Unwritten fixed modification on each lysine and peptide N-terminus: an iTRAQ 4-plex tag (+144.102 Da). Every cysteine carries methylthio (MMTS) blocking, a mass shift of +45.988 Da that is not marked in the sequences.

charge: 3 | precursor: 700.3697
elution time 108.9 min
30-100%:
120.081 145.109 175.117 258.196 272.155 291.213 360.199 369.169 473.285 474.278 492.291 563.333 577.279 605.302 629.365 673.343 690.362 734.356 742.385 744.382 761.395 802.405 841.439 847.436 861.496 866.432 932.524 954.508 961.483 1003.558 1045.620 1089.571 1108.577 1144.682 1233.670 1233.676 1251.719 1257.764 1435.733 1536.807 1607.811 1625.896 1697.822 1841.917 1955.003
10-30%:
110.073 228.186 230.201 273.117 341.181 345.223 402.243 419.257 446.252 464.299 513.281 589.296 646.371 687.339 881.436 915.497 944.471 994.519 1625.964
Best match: LSFATSDKNLEMALDR, secure
Chemical formula: C85[13C]6H151N23[15N]2O29S | Monoisotopic mass: 2098.0972 Da | Intensity explained: 39% | Bond coverage: 11 of 15
Explained peaks:
ion	m/z
cleaved tag	145.11
y8+	961.48
y15+	1841.92
y5+	605.30
y1+	175.12
b3-H2O+	474.28
y11+	1435.73
y12+	1536.81
b3+	492.29
b4+	563.33
y6+	734.36
y13+	1607.81
y7+	847.44
Imm-F	120.08
b7+	866.43
b1+	258.20
y9+	1233.68
y2-NH3+	273.12
a1+	230.20
b2+	345.22
b5-H2O+	646.37
a3+	464.30
Apparently also in the isolation window: SQLPDGVIVLAGVEREK, charge 3, m/z 700.06; its peaks: y1+ 291.21, b2+ 360.20, b3+ 473.29, b6+ 742.39, y6+ 861.50, y7+ 932.52, y9+ 1144.68, y10+ 1257.76

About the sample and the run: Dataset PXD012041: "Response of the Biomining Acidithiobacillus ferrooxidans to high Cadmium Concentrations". Organism: Acidithiobacillus ferrooxidans ATCC 53993. The sample: strain: ATCC 53993; material: cells; itraq mix: control (114), adapted to 100 mM CdSO4 (115), 60 min shock in 75 mM CdSO4 (116). Cleavage enzyme: trypsin. Spectra from TripleTOF 5600.